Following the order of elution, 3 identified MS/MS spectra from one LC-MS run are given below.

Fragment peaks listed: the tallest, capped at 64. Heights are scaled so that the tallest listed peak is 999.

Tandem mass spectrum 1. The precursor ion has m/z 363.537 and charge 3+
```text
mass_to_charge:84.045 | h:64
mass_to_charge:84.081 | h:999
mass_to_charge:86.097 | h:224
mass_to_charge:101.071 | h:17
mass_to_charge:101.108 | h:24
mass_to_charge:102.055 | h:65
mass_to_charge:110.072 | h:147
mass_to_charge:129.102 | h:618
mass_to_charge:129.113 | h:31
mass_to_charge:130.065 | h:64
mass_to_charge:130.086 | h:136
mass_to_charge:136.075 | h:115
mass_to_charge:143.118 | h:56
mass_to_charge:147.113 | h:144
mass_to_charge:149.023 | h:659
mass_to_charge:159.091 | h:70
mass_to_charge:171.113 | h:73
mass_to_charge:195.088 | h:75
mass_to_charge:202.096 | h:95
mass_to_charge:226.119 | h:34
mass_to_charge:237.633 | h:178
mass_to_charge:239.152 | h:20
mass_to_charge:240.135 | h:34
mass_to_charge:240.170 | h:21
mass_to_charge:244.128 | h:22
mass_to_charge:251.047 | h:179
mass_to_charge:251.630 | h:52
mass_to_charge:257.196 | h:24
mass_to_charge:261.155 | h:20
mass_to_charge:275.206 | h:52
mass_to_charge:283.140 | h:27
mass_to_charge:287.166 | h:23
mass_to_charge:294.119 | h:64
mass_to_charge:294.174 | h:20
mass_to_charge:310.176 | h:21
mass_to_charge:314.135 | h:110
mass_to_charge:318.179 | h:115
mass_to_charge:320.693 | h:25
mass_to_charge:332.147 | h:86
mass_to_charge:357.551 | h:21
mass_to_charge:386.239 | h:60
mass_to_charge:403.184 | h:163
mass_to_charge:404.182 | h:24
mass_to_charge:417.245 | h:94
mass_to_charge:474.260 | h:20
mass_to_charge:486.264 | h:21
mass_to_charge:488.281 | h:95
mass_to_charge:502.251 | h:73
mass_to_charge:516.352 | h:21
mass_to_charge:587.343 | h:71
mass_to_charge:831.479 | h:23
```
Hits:
1. HGHAVVAVGNK	99%
Elemental formula: C47H77N17O13
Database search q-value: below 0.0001
Organism: Dreissena polymorpha
Fragment assignments:
```text
mass_to_charge:84.045 | h:64 | annotation:unknown
mass_to_charge:84.081 | h:999 | annotation:K-17 immonium
mass_to_charge:86.097 | h:224 | annotation:unknown
mass_to_charge:101.071 | h:17 | annotation:unknown
mass_to_charge:101.108 | h:24 | annotation:K immonium
mass_to_charge:102.055 | h:65 | annotation:unknown
mass_to_charge:110.072 | h:147 | annotation:H immonium
mass_to_charge:129.102 | h:618 | annotation:y1-18
mass_to_charge:129.113 | h:31 | annotation:unknown
mass_to_charge:130.065 | h:64 | annotation:unknown
mass_to_charge:130.086 | h:136 | annotation:y1-17
mass_to_charge:136.075 | h:115 | annotation:unknown
mass_to_charge:143.118 | h:56 | annotation:unknown
mass_to_charge:147.113 | h:144 | annotation:y1
mass_to_charge:149.023 | h:659 | annotation:unknown
mass_to_charge:159.091 | h:70 | annotation:unknown
mass_to_charge:171.113 | h:73 | annotation:unknown
mass_to_charge:195.088 | h:75 | annotation:b2
mass_to_charge:202.096 | h:95 | annotation:b4^2+
mass_to_charge:226.119 | h:34 | annotation:unknown
mass_to_charge:237.633 | h:178 | annotation:unknown
mass_to_charge:239.152 | h:20 | annotation:unknown
mass_to_charge:240.135 | h:34 | annotation:unknown
mass_to_charge:240.170 | h:21 | annotation:unknown
mass_to_charge:244.128 | h:22 | annotation:y2-17
mass_to_charge:251.047 | h:179 | annotation:unknown
mass_to_charge:251.630 | h:52 | annotation:b5^2+
mass_to_charge:257.196 | h:24 | annotation:unknown
mass_to_charge:261.155 | h:20 | annotation:y2
mass_to_charge:275.206 | h:52 | annotation:unknown
mass_to_charge:283.140 | h:27 | annotation:unknown
mass_to_charge:287.166 | h:23 | annotation:unknown
mass_to_charge:294.119 | h:64 | annotation:unknown
mass_to_charge:294.174 | h:20 | annotation:y6^2+
mass_to_charge:310.176 | h:21 | annotation:unknown
mass_to_charge:314.135 | h:110 | annotation:b3-18
mass_to_charge:318.179 | h:115 | annotation:y3
mass_to_charge:320.693 | h:25 | annotation:unknown
mass_to_charge:332.147 | h:86 | annotation:b3
mass_to_charge:357.551 | h:21 | annotation:unknown
mass_to_charge:386.239 | h:60 | annotation:unknown
mass_to_charge:403.184 | h:163 | annotation:b4
mass_to_charge:404.182 | h:24 | annotation:unknown
mass_to_charge:417.245 | h:94 | annotation:y4
mass_to_charge:474.260 | h:20 | annotation:a5
mass_to_charge:486.264 | h:21 | annotation:unknown
mass_to_charge:488.281 | h:95 | annotation:y5
mass_to_charge:502.251 | h:73 | annotation:b5
mass_to_charge:516.352 | h:21 | annotation:unknown
mass_to_charge:587.343 | h:71 | annotation:y6
mass_to_charge:831.479 | h:23 | annotation:unknown
```

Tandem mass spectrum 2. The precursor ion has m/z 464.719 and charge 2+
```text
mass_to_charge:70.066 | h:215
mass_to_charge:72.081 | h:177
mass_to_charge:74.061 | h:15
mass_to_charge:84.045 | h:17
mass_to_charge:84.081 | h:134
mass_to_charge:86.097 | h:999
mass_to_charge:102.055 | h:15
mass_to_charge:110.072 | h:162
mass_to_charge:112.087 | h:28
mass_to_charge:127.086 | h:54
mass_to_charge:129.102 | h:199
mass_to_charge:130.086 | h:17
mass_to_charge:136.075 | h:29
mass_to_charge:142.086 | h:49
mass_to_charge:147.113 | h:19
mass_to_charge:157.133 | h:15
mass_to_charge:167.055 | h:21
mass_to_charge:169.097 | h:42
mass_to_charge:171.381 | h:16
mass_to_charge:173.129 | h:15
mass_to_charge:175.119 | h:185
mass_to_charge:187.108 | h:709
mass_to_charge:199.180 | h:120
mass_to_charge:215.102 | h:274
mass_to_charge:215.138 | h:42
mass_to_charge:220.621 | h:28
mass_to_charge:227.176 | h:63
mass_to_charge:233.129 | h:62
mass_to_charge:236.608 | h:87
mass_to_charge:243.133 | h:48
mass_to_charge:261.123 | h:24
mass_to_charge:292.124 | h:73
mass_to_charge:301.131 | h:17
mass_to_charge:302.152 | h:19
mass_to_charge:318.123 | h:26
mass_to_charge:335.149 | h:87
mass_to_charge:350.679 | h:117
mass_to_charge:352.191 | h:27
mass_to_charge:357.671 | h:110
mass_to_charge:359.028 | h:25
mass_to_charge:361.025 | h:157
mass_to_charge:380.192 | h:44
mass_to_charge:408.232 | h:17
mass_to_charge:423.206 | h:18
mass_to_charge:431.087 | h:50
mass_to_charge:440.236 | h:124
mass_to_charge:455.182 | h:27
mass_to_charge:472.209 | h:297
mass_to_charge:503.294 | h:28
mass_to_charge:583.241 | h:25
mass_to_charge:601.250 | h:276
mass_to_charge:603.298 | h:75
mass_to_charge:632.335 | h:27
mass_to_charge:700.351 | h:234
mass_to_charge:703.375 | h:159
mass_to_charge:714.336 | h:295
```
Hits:
1. DVLEHC(+57.02)R	99%
Elemental formula: C37H61N13O13S
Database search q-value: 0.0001
Fragment assignments:
```text
mass_to_charge:70.066 | h:215 | annotation:unknown
mass_to_charge:72.081 | h:177 | annotation:V immonium
mass_to_charge:74.061 | h:15 | annotation:unknown
mass_to_charge:84.045 | h:17 | annotation:E-18 immonium
mass_to_charge:84.081 | h:134 | annotation:unknown
mass_to_charge:86.097 | h:999 | annotation:L/I immonium
mass_to_charge:102.055 | h:15 | annotation:E immonium
mass_to_charge:110.072 | h:162 | annotation:H immonium
mass_to_charge:112.087 | h:28 | annotation:R-17 immonium
mass_to_charge:127.086 | h:54 | annotation:unknown
mass_to_charge:129.102 | h:199 | annotation:unknown
mass_to_charge:130.086 | h:17 | annotation:unknown
mass_to_charge:136.075 | h:29 | annotation:unknown
mass_to_charge:142.086 | h:49 | annotation:unknown
mass_to_charge:147.113 | h:19 | annotation:unknown
mass_to_charge:157.133 | h:15 | annotation:unknown
mass_to_charge:167.055 | h:21 | annotation:unknown
mass_to_charge:169.097 | h:42 | annotation:unknown
mass_to_charge:171.381 | h:16 | annotation:unknown
mass_to_charge:173.129 | h:15 | annotation:unknown
mass_to_charge:175.119 | h:185 | annotation:y1
mass_to_charge:187.108 | h:709 | annotation:a2
mass_to_charge:199.180 | h:120 | annotation:unknown
mass_to_charge:215.102 | h:274 | annotation:b2
mass_to_charge:215.138 | h:42 | annotation:LE-28 internal
mass_to_charge:220.621 | h:28 | annotation:unknown
mass_to_charge:227.176 | h:63 | annotation:unknown
mass_to_charge:233.129 | h:62 | annotation:unknown
mass_to_charge:236.608 | h:87 | annotation:unknown
mass_to_charge:243.133 | h:48 | annotation:LE internal
mass_to_charge:261.123 | h:24 | annotation:unknown
mass_to_charge:292.124 | h:73 | annotation:y4-18^2+
mass_to_charge:301.131 | h:17 | annotation:y4^2+
mass_to_charge:302.152 | h:19 | annotation:unknown
mass_to_charge:318.123 | h:26 | annotation:y2-17
mass_to_charge:335.149 | h:87 | annotation:y2
mass_to_charge:350.679 | h:117 | annotation:unknown
mass_to_charge:352.191 | h:27 | annotation:unknown
mass_to_charge:357.671 | h:110 | annotation:y5^2+
mass_to_charge:359.028 | h:25 | annotation:unknown
mass_to_charge:361.025 | h:157 | annotation:unknown
mass_to_charge:380.192 | h:44 | annotation:LEH internal
mass_to_charge:408.232 | h:17 | annotation:unknown
mass_to_charge:423.206 | h:18 | annotation:unknown
mass_to_charge:431.087 | h:50 | annotation:unknown
mass_to_charge:440.236 | h:124 | annotation:unknown
mass_to_charge:455.182 | h:27 | annotation:y3-17
mass_to_charge:472.209 | h:297 | annotation:y3
mass_to_charge:503.294 | h:28 | annotation:unknown
mass_to_charge:583.241 | h:25 | annotation:y4-18
mass_to_charge:601.250 | h:276 | annotation:y4
mass_to_charge:603.298 | h:75 | annotation:unknown
mass_to_charge:632.335 | h:27 | annotation:unknown
mass_to_charge:700.351 | h:234 | annotation:unknown
mass_to_charge:703.375 | h:159 | annotation:unknown
mass_to_charge:714.336 | h:295 | annotation:y5
```

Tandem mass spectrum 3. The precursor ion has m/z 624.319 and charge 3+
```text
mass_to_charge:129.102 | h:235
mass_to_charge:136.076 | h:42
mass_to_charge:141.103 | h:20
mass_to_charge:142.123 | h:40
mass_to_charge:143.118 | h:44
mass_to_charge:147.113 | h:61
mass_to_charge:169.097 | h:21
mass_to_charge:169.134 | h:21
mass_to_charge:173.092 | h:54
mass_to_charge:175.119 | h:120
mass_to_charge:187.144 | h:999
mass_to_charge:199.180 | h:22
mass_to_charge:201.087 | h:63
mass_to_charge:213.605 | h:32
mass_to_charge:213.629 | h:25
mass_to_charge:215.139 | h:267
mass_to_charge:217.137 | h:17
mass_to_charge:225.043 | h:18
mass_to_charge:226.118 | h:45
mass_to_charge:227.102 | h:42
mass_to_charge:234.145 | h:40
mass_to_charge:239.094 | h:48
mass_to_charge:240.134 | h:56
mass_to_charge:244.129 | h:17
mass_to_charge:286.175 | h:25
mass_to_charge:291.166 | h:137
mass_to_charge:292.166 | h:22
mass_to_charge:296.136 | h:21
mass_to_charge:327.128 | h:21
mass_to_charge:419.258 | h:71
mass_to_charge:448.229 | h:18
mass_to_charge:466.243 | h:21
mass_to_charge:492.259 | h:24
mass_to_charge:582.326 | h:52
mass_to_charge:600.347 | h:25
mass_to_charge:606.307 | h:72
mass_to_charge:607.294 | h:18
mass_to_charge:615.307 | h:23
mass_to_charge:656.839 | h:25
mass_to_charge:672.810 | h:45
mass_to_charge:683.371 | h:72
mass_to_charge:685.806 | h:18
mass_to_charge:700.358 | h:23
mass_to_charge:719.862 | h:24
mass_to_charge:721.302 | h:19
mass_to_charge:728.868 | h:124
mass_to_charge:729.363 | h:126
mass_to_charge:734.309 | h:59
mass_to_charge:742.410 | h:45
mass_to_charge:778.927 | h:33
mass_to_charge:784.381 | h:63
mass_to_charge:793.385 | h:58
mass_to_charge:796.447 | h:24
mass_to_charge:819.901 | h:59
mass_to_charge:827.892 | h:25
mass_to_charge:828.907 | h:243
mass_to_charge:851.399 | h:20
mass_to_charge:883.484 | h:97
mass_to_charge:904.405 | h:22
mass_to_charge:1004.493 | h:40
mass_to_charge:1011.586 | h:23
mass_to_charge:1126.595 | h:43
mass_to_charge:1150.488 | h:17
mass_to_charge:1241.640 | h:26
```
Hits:
1. TLAEGSADDKSLTYKGSK	99%
Elemental formula: C79H131N21O31
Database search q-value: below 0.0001
Organism: Dreissena polymorpha
Fragment assignments:
```text
mass_to_charge:129.102 | h:235 | annotation:y1-18
mass_to_charge:136.076 | h:42 | annotation:Y immonium
mass_to_charge:141.103 | h:20 | annotation:unknown
mass_to_charge:142.123 | h:40 | annotation:unknown
mass_to_charge:143.118 | h:44 | annotation:unknown
mass_to_charge:147.113 | h:61 | annotation:y1
mass_to_charge:169.097 | h:21 | annotation:unknown
mass_to_charge:169.134 | h:21 | annotation:unknown
mass_to_charge:173.092 | h:54 | annotation:AE-28 internal
mass_to_charge:175.119 | h:120 | annotation:unknown
mass_to_charge:187.144 | h:999 | annotation:a2
mass_to_charge:199.180 | h:22 | annotation:unknown
mass_to_charge:201.087 | h:63 | annotation:AE internal
mass_to_charge:213.605 | h:32 | annotation:unknown
mass_to_charge:213.629 | h:25 | annotation:unknown
mass_to_charge:215.139 | h:267 | annotation:b2
mass_to_charge:217.137 | h:17 | annotation:unknown
mass_to_charge:225.043 | h:18 | annotation:unknown
mass_to_charge:226.118 | h:45 | annotation:unknown
mass_to_charge:227.102 | h:42 | annotation:unknown
mass_to_charge:234.145 | h:40 | annotation:y2
mass_to_charge:239.094 | h:48 | annotation:unknown
mass_to_charge:240.134 | h:56 | annotation:unknown
mass_to_charge:244.129 | h:17 | annotation:DK internal
mass_to_charge:286.175 | h:25 | annotation:b3
mass_to_charge:291.166 | h:137 | annotation:y3
mass_to_charge:292.166 | h:22 | annotation:YK internal
mass_to_charge:296.136 | h:21 | annotation:unknown
mass_to_charge:327.128 | h:21 | annotation:unknown
mass_to_charge:419.258 | h:71 | annotation:y4
mass_to_charge:448.229 | h:18 | annotation:unknown
mass_to_charge:466.243 | h:21 | annotation:unknown
mass_to_charge:492.259 | h:24 | annotation:unknown
mass_to_charge:582.326 | h:52 | annotation:y5
mass_to_charge:600.347 | h:25 | annotation:unknown
mass_to_charge:606.307 | h:72 | annotation:unknown
mass_to_charge:607.294 | h:18 | annotation:unknown
mass_to_charge:615.307 | h:23 | annotation:unknown
mass_to_charge:656.839 | h:25 | annotation:y12^2+
mass_to_charge:672.810 | h:45 | annotation:unknown
mass_to_charge:683.371 | h:72 | annotation:y6
mass_to_charge:685.806 | h:18 | annotation:unknown
mass_to_charge:700.358 | h:23 | annotation:y13^2+
mass_to_charge:719.862 | h:24 | annotation:y14-18^2+
mass_to_charge:721.302 | h:19 | annotation:unknown
mass_to_charge:728.868 | h:124 | annotation:y14^2+
mass_to_charge:729.363 | h:126 | annotation:y14^2+ M+1
mass_to_charge:734.309 | h:59 | annotation:unknown
mass_to_charge:742.410 | h:45 | annotation:unknown
mass_to_charge:778.927 | h:33 | annotation:unknown
mass_to_charge:784.381 | h:63 | annotation:y15-18^2+
mass_to_charge:793.385 | h:58 | annotation:y15^2+
mass_to_charge:796.447 | h:24 | annotation:y7
mass_to_charge:819.901 | h:59 | annotation:y16-18^2+
mass_to_charge:827.892 | h:25 | annotation:unknown
mass_to_charge:828.907 | h:243 | annotation:y16^2+
mass_to_charge:851.399 | h:20 | annotation:unknown
mass_to_charge:883.484 | h:97 | annotation:y8
mass_to_charge:904.405 | h:22 | annotation:unknown
mass_to_charge:1004.493 | h:40 | annotation:unknown
mass_to_charge:1011.586 | h:23 | annotation:y9
mass_to_charge:1126.595 | h:43 | annotation:y10
mass_to_charge:1150.488 | h:17 | annotation:unknown
mass_to_charge:1241.640 | h:26 | annotation:y11
```

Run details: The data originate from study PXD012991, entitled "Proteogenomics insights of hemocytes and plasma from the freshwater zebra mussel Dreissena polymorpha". Species of origin: Dreissena polymorpha. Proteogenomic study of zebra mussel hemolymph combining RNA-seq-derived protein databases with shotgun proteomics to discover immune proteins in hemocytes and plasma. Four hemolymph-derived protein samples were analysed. Proteins were proteolysed with trypsin. Instrument | Q Exactive.